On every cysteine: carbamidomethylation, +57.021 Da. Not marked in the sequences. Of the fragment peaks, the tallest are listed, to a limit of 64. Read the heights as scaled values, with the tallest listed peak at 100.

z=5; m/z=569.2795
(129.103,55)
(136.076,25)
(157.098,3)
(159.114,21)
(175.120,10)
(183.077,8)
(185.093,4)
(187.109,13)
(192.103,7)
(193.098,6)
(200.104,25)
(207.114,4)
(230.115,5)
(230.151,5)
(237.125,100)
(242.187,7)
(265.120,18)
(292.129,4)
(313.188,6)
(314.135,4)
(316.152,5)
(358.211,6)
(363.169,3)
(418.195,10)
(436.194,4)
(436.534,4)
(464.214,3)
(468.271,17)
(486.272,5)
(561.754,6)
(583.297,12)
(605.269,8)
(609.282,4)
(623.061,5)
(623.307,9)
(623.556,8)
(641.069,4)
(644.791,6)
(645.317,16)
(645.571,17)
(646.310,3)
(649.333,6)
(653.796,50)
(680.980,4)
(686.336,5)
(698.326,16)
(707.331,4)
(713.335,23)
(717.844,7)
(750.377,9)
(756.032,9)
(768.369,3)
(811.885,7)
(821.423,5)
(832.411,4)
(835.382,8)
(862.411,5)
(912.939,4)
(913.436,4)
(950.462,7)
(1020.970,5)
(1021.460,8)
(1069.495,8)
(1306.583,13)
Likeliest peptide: TYAQIKPSETTSTKPSTGEHDDGHVR (99%)
Monoisotopic mass: 2841.3529 Da
Mass error: +2.9 ppm
Precursor neutral mass: 2841.361 Da
Stretches of unproven order: T1-Y2, A3-Q4, S8-E9, G18-E19, G23-V25
Assigned peaks:
(129.103,55) (?)
(136.076,25) (imm. Y)
(157.098,3) (int(PS-CO))
(159.114,21) (?)
(175.120,10) (y1)
(183.077,8) (?)
(185.093,4) (int(PS))
(187.109,13) (?)
(192.103,7) (?)
(193.098,6) (?)
(200.104,25) (int(AQ))
(207.114,4) (?)
(230.115,5) (?)
(230.151,5) (int(TK))
(237.125,100) (a2)
(242.187,7) (int(IK))
(265.120,18) (b2)
(292.129,4) (?)
(313.188,6) (int(AQI))
(314.135,4) (int(PSE))
(316.152,5) (?)
(358.211,6) (?)
(363.169,3) (int(YAQ))
(418.195,10) (y7++)
(436.194,4) (?)
(436.534,4) (?)
(464.214,3) (b4)
(468.271,17) (y4)
(486.272,5) (?)
(561.754,6) (y10++)
(583.297,12) (y5)
(605.269,8) (y11++)
(609.282,4) (?)
(623.061,5) (?)
(623.307,9) (?)
(623.556,8) (?)
(641.069,4) (?)
(644.791,6) (y12-H2O++)
(645.317,16) (?)
(645.571,17) (?)
(646.310,3) (?)
(649.333,6) (?)
(653.796,50) (y12++)
(680.980,4) (y19+++)
(686.336,5) (?)
(698.326,16) (y6)
(707.331,4) (?)
(713.335,23) (y20+++)
(717.844,7) (y13++)
(750.377,9) (?)
(756.032,9) (y21+++)
(768.369,3) (y14++)
(811.885,7) (y15++)
(821.423,5) (?)
(832.411,4) (?)
(835.382,8) (y7)
(862.411,5) (y16++)
(912.939,4) (y17++)
(913.436,4) (y17++ iso1)
(950.462,7) (?)
(1020.970,5) (y19++)
(1021.460,8) (y9)
(1069.495,8) (y20++)
(1306.583,13) (y12)

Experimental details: The sample comes from Arabidopsis thaliana. Sample details: strain: Col-0; genotype: wild type; material: seedlings (cotyledons); treatment: lincomycin; time: 6 days after sowing; extract: soluble protein fraction. Proteolysis: trypsin. For these measurements the instrument was Q Exactive.